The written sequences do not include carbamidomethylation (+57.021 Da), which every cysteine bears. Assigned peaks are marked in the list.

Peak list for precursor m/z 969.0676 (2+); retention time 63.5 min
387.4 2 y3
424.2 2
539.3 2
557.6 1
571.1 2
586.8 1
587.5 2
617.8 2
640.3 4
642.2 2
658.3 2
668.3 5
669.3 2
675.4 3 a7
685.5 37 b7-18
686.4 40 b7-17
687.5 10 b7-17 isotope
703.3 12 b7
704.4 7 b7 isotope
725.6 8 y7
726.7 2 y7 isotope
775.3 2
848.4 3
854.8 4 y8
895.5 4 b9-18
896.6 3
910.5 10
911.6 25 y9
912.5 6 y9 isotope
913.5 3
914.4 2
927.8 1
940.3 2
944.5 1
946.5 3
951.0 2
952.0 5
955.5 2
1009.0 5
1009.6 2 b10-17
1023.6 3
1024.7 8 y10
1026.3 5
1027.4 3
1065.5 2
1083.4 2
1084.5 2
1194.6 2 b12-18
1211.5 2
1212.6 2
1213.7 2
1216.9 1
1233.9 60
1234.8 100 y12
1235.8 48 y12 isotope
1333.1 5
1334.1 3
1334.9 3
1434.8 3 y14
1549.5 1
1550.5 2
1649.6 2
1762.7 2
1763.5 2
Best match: AGLFNTVPIIGQ[Deamidated]PVAAVLR
Reliability: probable, 95%
Not ruled out: none
Mods: deamidation on Q12; Molecular formula: C90H149N23O24; Mass error: +3.1 ppm; Share of listed intensity explained: 65%; Bond coverage: 7 of 18; Residues whose order the peaks leave open: A1-N5, T6-V7, P8-I9, P13-A16, V17-R19

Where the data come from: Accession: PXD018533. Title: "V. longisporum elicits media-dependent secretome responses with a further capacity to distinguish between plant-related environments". The origin of the sample is Verticillium longisporum. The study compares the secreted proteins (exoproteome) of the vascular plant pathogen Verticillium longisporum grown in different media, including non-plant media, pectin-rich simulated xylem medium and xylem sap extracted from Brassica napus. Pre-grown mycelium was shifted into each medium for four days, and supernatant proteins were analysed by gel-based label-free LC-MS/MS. The enzyme used for digestion was trypsin. MS2 spectra: CID, acquired on LTQ Orbitrap Velos. The fragment scans are low resolution (about ±0.5 m/z).